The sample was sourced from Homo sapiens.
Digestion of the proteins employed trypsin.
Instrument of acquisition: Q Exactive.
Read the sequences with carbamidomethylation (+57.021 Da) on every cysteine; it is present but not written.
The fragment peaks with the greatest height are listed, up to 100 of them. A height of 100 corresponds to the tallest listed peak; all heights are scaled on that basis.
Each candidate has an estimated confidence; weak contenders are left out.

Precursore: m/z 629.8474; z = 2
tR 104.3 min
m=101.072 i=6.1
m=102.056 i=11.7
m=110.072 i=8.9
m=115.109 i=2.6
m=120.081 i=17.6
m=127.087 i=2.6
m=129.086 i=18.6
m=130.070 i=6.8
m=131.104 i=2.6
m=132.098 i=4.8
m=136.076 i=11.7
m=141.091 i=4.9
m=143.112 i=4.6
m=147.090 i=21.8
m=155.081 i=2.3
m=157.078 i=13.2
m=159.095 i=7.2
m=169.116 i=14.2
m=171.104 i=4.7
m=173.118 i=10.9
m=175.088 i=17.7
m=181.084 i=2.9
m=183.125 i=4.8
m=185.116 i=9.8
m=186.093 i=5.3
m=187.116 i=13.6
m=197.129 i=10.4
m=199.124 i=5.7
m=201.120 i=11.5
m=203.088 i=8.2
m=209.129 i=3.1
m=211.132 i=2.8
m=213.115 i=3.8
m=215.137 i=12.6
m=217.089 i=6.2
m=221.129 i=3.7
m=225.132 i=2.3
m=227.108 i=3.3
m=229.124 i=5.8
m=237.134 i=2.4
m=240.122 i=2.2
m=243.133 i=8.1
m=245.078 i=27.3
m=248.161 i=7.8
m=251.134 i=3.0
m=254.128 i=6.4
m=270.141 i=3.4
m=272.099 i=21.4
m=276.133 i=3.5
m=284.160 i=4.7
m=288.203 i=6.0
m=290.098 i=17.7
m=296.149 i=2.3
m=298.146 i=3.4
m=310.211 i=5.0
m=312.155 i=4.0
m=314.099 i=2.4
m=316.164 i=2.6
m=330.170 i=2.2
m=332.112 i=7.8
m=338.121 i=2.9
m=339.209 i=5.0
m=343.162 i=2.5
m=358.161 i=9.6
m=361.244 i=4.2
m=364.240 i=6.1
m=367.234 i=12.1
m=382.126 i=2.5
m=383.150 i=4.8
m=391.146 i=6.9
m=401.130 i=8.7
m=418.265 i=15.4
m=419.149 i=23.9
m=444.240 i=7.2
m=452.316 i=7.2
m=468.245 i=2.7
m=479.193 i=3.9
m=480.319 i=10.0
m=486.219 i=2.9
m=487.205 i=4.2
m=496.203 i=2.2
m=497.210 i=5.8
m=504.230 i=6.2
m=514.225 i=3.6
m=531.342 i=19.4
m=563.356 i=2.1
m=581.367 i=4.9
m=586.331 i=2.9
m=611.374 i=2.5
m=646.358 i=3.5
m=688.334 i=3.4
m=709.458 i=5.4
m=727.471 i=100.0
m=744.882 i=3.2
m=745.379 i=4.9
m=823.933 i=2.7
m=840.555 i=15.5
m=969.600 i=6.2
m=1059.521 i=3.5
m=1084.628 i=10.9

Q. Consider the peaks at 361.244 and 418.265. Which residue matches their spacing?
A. They sit 57.021 apart, and that matches glycine (G) (residue mass 57.021).

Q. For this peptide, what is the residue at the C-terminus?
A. K, lysine.

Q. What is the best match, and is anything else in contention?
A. SSDELPVLGLTK
Confidence: 99%

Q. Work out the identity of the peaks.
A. 102.056 E immonium, 248.161 y2, 290.098 b3, 310.211 int LPV, 358.161 int DEL, 361.244 y3, 364.240 y7^2, 367.234 int PVLG, 401.130 b4-H2O, 418.265 y4, 480.319 int PVLGL, 581.367 int PVLGLT, 586.331 y11^2, 709.458 y7-H2O, 727.471 y7, 840.555 y8, 969.600 y9, 1084.628 y10